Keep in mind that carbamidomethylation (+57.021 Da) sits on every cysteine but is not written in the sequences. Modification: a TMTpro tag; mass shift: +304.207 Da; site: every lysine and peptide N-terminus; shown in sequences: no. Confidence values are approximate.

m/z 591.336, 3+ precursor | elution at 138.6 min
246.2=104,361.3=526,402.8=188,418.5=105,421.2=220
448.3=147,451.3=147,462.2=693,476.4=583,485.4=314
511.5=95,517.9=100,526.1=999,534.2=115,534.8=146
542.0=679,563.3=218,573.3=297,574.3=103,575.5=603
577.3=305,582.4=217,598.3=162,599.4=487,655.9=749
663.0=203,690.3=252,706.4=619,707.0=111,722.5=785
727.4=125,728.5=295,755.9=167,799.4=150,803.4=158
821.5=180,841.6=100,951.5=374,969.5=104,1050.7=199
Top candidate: LLGSFEVFITDAR
P(correct): 0.99
Competing matches: nothing close
Modifications: only the fixed ones
Share of listed intensity explained: 54%
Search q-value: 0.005
Organism: Mus musculus
Assigned peaks:
| m/z | ion |
|---|---|
| 246.2 | y2 |
| 361.3 | y3 |
| 462.2 | y4 |
| 575.5 | y5 |
| 722.5 | y6 |
| 821.5 | y7 |
| 418.5 | b1 |
| 951.5 | b6 |
| 1050.7 | b7 |
| 526.1 | b7 2+ |
| 599.4 | b8 2+ |
| 655.9 | b9 2+ |
| 706.4 | b10 2+ |
| 799.4 | b12 2+ |

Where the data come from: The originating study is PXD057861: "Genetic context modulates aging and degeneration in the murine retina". The sample was taken from Mus musculus. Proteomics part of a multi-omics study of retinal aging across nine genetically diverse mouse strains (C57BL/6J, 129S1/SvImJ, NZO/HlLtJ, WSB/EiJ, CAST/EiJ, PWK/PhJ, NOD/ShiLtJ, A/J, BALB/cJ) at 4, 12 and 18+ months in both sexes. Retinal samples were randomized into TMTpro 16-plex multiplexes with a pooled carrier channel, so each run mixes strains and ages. The enzyme used for digestion was trypsin. The fragmentation method was CID, and the measurements were made on Orbitrap Eclipse. MS2 resolution: low (0.5 m/z tolerance).